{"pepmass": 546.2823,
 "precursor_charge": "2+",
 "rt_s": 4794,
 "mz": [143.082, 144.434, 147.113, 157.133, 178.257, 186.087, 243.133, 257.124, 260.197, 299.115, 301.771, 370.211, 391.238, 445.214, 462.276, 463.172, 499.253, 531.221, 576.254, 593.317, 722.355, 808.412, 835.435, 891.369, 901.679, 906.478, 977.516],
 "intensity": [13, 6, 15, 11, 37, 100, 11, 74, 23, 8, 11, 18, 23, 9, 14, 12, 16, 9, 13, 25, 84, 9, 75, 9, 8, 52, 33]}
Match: [+43.0058]-AAALEMAMIK
ID confidence: highly likely, 90%
Calculated monoisotopic mass: 1090.5515 Da
Matched intensity: 83%
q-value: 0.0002
Protein: Acyl-Coenzyme A dehydrogenase family, member 12 (Acad12, D3Z7X0)
Protein's organism: Mus musculus
Observed mass: 1090.550 Da
Annotation:
186.087 → b2
722.355 → y6
835.435 → y7
257.124 → b3
906.478 → y8
977.516 → y9
593.317 → y5
260.197 → y2
391.238 → y3
370.211 → b4
499.253 → b5
147.113 → y1
462.276 → y4
143.082 → AA internal
463.172 → EMAM internal
243.133 → LE internal
445.214 → ALEM internal

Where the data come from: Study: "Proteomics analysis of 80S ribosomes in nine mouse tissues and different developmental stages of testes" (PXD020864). The sample material stems from Mus musculus. 80S monosomes isolated; proteins extracted in urea buffer, trypsin digested, desalted on tC18 Sep-Pak; nanoLC (Easy-nLC 1200, PepMap C18 trap and 25 cm analytical column) coupled to Orbitrap Fusion Lumos. Experimental condition: material: kidney; time: adult; extract: 80S ribosome (monosome) proteins. Digestion protease: trypsin. Run on Orbitrap Fusion Lumos, fragmented with HCD.